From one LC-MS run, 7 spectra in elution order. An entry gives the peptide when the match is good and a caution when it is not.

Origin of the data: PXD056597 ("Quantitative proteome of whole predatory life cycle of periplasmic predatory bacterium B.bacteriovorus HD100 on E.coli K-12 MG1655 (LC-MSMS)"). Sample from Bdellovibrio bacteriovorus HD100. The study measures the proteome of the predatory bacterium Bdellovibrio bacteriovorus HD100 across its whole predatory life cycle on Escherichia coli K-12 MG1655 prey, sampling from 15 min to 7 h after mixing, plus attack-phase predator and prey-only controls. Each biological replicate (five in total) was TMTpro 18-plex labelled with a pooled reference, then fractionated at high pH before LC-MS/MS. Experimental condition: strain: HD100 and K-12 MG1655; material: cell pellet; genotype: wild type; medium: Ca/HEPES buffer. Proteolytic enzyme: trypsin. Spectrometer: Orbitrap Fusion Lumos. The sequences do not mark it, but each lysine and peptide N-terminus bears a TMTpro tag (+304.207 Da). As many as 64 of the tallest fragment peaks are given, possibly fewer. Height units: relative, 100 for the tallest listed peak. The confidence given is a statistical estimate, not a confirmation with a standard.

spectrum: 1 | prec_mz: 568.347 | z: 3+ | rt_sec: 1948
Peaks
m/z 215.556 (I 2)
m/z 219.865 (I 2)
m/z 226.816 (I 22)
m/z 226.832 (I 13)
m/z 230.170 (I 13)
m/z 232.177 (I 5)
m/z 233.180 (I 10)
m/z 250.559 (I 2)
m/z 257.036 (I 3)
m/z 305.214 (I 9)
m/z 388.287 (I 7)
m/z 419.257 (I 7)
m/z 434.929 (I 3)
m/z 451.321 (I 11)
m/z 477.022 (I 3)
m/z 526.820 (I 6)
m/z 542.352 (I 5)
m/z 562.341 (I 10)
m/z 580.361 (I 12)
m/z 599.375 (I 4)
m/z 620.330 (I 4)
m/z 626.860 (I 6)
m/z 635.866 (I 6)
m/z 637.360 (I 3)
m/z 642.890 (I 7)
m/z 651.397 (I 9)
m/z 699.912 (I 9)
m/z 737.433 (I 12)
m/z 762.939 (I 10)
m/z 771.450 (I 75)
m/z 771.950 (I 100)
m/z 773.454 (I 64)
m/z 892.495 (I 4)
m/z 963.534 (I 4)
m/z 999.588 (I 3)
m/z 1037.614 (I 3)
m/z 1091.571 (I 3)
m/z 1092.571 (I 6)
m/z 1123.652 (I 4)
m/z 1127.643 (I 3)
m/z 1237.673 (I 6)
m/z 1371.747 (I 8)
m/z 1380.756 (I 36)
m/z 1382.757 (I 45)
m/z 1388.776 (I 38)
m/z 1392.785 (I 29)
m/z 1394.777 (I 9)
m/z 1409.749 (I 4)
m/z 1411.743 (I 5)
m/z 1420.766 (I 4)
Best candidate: NSNKAEK
Confidence: probable, 90%
PTMs: only the fixed ones
Elemental formula: C55[13C]21H130N14[15N]6O22
Bonds covered: 6 of 6
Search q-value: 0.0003
Identified fragments: 580.361 = y(2), 451.321 = y(1), 562.341 = b(5) 2+, 651.397 = y(3), 305.214 = whole tag, 419.257 = b(1), 642.890 = y(6) 2+, 626.860 = b(6) 2+, 526.820 = b(4) 2+, 542.352 = y(4) 2+, 599.375 = y(5) 2+, 620.330 = b(3)

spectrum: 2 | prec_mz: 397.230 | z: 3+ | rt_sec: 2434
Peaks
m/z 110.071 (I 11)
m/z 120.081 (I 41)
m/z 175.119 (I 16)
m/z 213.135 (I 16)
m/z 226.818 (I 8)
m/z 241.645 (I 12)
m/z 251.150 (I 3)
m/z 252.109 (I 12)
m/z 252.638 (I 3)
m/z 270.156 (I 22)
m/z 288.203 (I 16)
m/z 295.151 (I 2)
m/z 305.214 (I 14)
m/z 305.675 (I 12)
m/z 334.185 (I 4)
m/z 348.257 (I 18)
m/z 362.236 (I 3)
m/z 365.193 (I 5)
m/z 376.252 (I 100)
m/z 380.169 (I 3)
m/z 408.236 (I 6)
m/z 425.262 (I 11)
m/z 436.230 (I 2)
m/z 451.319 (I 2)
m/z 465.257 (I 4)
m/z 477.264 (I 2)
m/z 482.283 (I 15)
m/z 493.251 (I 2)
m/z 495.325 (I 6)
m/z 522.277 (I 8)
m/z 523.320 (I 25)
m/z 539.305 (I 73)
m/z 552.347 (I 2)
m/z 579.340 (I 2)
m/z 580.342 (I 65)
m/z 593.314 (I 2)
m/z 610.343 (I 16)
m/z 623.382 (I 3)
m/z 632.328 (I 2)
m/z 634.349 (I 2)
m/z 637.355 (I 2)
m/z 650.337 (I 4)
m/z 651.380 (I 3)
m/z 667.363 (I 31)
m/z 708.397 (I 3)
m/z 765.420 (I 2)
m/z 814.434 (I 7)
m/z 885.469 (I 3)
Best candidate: AFGAGGHLR
Confidence: uncertain, 50%
Other candidates: AFGAGGHIR (uncertain, 50%)
Identified fragments for the leading candidate: 376.252 = b(1), 539.305 = y(5), 580.342 = b(3), 120.081 = imm. F, 667.363 = y(7), 523.320 = b(2), 270.156 = y(5) 2+, 348.257 = a(1), 288.203 = y(2), 610.343 = y(6), 175.119 = y(1), 213.135 = y(3) 2+, 482.283 = y(4), 305.214 = whole tag, 252.109 = int GGH, 241.645 = y(4) 2+, 305.675 = y(6) 2+, 425.262 = y(3), 110.071 = imm. H, 522.277 = y(5)-NH3, 814.434 = y(8), 495.325 = a(2), 408.236 = y(3)-NH3, 365.193 = int GGHL, 334.185 = y(7) 2+, 465.257 = y(4)-NH3, 650.337 = y(7)-NH3, 623.382 = a(4), 651.380 = b(4), 251.150 = int HL, 708.397 = b(5), 552.347 = a(3), 765.420 = b(6), 593.314 = y(6)-NH3

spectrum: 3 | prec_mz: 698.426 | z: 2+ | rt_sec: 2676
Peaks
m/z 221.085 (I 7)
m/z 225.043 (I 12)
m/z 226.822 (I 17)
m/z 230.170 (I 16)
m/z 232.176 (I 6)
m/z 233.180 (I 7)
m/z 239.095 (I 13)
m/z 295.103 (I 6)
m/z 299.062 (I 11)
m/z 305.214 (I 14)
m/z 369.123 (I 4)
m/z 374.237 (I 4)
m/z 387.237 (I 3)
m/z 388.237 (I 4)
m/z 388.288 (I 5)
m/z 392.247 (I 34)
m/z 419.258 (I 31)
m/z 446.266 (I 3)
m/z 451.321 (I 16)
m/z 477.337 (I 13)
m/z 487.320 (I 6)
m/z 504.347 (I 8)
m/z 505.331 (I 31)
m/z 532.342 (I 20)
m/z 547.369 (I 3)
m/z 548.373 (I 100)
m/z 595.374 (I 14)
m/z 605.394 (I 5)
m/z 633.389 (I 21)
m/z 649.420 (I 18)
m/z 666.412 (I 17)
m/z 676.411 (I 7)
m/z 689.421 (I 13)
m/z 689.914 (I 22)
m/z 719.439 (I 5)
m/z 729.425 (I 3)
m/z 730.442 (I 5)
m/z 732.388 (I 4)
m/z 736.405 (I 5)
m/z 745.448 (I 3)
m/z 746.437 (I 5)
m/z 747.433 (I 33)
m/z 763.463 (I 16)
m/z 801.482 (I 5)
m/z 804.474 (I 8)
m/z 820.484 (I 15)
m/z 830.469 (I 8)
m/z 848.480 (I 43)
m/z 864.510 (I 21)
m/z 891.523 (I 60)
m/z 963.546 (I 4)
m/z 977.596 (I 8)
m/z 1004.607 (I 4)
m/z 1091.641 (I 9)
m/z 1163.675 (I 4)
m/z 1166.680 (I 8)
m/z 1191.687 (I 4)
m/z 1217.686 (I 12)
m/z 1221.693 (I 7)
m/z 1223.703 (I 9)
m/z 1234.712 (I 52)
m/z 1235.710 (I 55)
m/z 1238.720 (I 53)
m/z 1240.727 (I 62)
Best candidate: NLTNTPK
Confidence: secure, 99%
PTMs: only the fixed ones
Elemental formula: C49[13C]14H108N12[15N]4O18
Bonds covered: 6 of 6
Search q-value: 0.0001
Identified fragments: 548.373 = y(2), 848.480 = b(5), 747.433 = b(4), 419.258 = b(1), 689.914 = precursor-NH3 2+, 633.389 = b(3), 864.510 = y(5), 532.342 = b(2), 649.420 = y(3), 451.321 = y(1), 763.463 = y(4), 820.484 = a(5), 305.214 = whole tag, 689.421 = precursor-H2O 2+, 504.347 = a(2), 830.469 = b(5)-H2O, 977.596 = y(6), 719.439 = a(4), 605.394 = a(3), 746.437 = y(4)-NH3, 745.448 = y(4)-H2O, 729.425 = b(4)-H2O

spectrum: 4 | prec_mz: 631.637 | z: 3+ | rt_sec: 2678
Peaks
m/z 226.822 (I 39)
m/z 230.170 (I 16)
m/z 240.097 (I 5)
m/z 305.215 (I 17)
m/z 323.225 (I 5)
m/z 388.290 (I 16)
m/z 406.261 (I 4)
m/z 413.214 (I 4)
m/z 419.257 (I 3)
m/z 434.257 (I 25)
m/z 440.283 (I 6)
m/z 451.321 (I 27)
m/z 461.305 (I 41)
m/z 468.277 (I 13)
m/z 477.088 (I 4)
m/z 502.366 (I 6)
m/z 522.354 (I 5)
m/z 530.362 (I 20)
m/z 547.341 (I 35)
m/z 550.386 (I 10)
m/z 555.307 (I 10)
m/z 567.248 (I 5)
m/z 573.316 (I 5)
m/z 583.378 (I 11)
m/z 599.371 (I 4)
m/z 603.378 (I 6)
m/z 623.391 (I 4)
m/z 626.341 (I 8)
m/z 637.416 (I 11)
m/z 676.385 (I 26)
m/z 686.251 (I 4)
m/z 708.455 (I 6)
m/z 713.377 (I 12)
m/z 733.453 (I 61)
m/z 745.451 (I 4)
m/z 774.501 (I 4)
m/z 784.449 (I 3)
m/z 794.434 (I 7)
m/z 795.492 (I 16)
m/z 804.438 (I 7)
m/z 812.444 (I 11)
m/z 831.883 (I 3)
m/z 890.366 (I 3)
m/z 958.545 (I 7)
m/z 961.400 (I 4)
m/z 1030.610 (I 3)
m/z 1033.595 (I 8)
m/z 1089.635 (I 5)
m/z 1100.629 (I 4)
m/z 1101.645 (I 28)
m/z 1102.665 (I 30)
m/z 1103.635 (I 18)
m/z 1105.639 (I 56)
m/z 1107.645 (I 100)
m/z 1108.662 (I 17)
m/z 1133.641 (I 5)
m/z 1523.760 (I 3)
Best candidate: ELEQQAM[Oxidation]DNTHVGT
Confidence: probable, 90%
PTMs: oxidation on M7
Elemental formula: C71[13C]7H126N20[15N]2O30S
Bonds covered: 7 of 13
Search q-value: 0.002
Identified fragments: 547.341 = b(2), 676.385 = b(3), 434.257 = b(1), 305.215 = whole tag, 804.438 = b(4), 413.214 = y(4), 961.400 = y(9), 406.261 = a(1), 890.366 = y(8)

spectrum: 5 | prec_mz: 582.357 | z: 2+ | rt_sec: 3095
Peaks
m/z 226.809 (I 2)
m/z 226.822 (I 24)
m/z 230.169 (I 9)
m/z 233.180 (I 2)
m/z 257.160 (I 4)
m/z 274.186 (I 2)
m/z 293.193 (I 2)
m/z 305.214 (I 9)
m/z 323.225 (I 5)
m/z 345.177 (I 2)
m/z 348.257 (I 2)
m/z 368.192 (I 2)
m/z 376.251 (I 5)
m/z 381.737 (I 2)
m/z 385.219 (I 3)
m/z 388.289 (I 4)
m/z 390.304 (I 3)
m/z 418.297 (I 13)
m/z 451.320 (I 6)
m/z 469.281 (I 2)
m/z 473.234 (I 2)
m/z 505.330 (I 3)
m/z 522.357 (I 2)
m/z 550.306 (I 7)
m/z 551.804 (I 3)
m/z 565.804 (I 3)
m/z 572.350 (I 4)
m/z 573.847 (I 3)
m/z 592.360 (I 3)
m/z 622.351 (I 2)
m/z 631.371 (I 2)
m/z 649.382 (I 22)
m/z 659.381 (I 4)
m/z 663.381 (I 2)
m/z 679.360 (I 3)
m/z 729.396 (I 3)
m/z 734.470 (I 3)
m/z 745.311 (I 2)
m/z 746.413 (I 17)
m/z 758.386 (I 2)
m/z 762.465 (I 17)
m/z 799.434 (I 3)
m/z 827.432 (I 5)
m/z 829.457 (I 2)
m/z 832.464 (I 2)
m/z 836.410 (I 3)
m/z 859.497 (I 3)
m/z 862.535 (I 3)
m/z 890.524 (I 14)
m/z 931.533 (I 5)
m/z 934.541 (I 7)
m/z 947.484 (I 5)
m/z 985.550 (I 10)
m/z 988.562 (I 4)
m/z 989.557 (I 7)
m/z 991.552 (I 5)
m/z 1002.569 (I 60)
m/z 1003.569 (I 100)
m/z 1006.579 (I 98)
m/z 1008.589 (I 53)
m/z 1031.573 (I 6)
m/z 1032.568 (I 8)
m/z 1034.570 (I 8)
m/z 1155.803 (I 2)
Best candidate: ISSGLQVR
Confidence: secure, 99%
PTMs: only the fixed ones
Elemental formula: C44[13C]7H91N13[15N]2O15
Bonds covered: 6 of 7
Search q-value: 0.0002
Identified fragments: 649.382 = b(4), 746.413 = y(7), 762.465 = b(5), 890.524 = b(6), 418.297 = b(1), 305.214 = whole tag, 257.160 = y(2)-NH3, 659.381 = y(6), 572.350 = y(5), 390.304 = a(1), 385.219 = y(3)-NH3, 734.470 = a(5), 862.535 = a(6), 592.360 = b(3), 573.847 = precursor-NH3 2+, 505.330 = b(2), 274.186 = y(2), 631.371 = b(4)-H2O

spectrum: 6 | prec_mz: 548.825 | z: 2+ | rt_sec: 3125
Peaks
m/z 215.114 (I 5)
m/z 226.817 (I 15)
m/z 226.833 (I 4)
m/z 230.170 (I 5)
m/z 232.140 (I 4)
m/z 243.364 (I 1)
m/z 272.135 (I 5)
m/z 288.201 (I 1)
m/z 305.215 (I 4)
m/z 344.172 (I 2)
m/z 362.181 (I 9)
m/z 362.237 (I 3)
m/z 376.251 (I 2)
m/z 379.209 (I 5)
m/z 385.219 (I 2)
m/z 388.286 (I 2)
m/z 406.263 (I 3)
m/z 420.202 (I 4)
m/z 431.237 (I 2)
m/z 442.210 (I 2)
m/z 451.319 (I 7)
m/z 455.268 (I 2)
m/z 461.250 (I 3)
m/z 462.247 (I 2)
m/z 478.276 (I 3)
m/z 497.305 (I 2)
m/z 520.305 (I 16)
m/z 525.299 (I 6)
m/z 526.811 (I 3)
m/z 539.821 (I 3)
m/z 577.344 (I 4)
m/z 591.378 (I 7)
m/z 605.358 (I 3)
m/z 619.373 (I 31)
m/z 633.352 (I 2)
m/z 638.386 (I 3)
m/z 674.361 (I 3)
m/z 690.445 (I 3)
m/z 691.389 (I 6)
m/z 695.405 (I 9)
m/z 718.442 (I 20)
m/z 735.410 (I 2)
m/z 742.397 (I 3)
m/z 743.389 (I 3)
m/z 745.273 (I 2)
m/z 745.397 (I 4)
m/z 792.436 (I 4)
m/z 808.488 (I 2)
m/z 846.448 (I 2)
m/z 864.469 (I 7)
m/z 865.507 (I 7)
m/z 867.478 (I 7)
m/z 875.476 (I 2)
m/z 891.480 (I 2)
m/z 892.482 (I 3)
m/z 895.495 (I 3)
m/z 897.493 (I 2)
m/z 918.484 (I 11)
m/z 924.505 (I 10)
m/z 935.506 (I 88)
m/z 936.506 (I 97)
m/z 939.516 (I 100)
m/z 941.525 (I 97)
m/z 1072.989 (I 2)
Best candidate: TNVVFGR
Confidence: secure, 99%
PTMs: only the fixed ones
Elemental formula: C43[13C]7H82N12[15N]2O13
Bonds covered: 5 of 6
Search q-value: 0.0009
Identified fragments: 619.373 = b(3), 718.442 = b(4), 520.305 = b(2), 362.181 = y(3)-NH3, 865.507 = b(5), 591.378 = a(3), 691.389 = y(6), 215.114 = y(2)-NH3, 379.209 = y(3), 232.140 = y(2), 305.215 = whole tag, 577.344 = y(5), 539.821 = precursor-H2O 2+, 478.276 = y(4), 461.250 = y(4)-NH3, 674.361 = y(6)-NH3, 690.445 = a(4), 406.263 = b(1)

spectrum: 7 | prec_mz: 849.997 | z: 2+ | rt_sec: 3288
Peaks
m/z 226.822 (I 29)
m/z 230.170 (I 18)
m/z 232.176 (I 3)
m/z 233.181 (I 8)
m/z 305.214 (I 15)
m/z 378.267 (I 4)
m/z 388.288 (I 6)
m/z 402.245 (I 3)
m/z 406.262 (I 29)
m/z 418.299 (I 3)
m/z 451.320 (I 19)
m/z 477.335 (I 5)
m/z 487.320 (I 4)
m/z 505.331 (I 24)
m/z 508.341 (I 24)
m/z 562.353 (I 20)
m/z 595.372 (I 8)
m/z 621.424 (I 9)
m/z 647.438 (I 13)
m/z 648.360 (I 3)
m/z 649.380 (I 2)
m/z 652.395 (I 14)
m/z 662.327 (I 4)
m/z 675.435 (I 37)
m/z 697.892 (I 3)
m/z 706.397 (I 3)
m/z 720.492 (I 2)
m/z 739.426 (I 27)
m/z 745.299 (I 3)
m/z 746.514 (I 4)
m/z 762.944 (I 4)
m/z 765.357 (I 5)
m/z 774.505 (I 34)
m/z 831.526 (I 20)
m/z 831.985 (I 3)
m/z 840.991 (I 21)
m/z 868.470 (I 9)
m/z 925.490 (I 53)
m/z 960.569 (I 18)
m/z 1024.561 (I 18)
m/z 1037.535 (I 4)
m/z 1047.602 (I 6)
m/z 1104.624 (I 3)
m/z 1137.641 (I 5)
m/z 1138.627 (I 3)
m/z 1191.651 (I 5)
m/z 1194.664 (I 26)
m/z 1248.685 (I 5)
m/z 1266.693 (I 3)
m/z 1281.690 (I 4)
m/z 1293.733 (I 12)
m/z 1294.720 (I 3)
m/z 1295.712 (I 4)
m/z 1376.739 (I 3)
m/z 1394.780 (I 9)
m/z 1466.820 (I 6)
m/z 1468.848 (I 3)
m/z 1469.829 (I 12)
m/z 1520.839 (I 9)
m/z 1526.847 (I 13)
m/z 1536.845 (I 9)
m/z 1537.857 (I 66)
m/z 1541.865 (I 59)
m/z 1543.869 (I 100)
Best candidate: TVGLVGESGSGK
Confidence: secure, 99%
PTMs: only the fixed ones
Elemental formula: C61[13C]14H129N15[15N]4O24
Bonds covered: 11 of 11
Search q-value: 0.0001
Identified fragments: 925.490 = y(7), 675.435 = b(4), 774.505 = b(5), 406.262 = b(1), 739.426 = y(5), 1194.664 = y(10), 505.331 = b(2), 508.341 = y(2), 840.991 = precursor-H2O 2+, 562.353 = b(3), 831.526 = b(6), 451.320 = y(1), 1024.561 = y(8), 960.569 = b(7), 305.214 = whole tag, 652.395 = y(4), 647.438 = a(4), 1293.733 = y(11), 868.470 = y(6), 595.372 = y(3), 1047.602 = b(8), 477.335 = a(2), 1137.641 = y(9), 1248.685 = b(11), 1191.651 = b(10), 487.320 = b(2)-H2O, 378.267 = a(1), 746.514 = a(5), 1104.624 = b(9)